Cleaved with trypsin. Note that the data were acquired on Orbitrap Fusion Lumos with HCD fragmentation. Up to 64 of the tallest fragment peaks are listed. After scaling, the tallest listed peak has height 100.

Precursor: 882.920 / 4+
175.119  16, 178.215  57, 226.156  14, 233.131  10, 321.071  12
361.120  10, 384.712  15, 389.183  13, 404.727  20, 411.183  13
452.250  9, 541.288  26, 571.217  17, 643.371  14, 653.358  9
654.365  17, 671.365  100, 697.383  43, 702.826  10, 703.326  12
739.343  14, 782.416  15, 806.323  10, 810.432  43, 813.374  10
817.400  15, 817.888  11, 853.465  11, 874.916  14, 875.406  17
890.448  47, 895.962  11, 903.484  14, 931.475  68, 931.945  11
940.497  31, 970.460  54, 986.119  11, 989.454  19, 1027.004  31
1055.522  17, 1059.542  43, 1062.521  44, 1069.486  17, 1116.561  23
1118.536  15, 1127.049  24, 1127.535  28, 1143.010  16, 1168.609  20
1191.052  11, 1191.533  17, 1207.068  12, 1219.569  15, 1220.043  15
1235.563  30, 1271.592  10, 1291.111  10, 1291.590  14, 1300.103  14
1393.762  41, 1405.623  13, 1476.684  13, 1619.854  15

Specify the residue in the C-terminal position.
Arginine, R.

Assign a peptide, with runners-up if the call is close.
NLRWTPYQGC[+57.0215]EALC[+57.0215]C[+57.0215]PEPKLDSAQITQHR, 0.99

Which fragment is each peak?
175.119 is y1, 226.156 is PK internal, 321.071 is C[+57.0215]C[+57.0215] internal, 361.120 is C[+57.0215]EA internal, 384.712 is b6 2+, 389.183 is PYQ internal, 452.250 is PEPK internal, 541.288 is y4, 643.371 is a5, 653.358 is b5-H2O, 654.365 is y5, 671.365 is b5, 697.383 is y12 2+, 703.326 is b11 2+, 810.432 is y14 2+, 853.465 is y7, 875.406 is b14 2+, 890.448 is y15 2+, 903.484 is a7, 931.475 is b7, 940.497 is y8, 970.460 is y16 2+, 1027.004 is y17 2+, 1055.522 is y9, 1059.542 is b8, 1062.521 is y18 2+, 1116.561 is b9, 1118.536 is y19-NH3 2+, 1127.049 is y19 2+, 1168.609 is y10, 1207.068 is y20 2+, 1235.563 is y21 2+, 1393.762 is y12, 1405.623 is b11, 1476.684 is b12, 1619.854 is y14

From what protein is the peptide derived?
C4b-binding protein alpha chain (EGK_01711, G7MEQ0), residues 424 to 452; number of other genes with the same peptide: 1.

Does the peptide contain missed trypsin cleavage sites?
2, namely after R3 and K19.

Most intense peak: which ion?
Peak at m/z 671.365, assigned b5: the first 5 residues (NLRWT), charge 1+.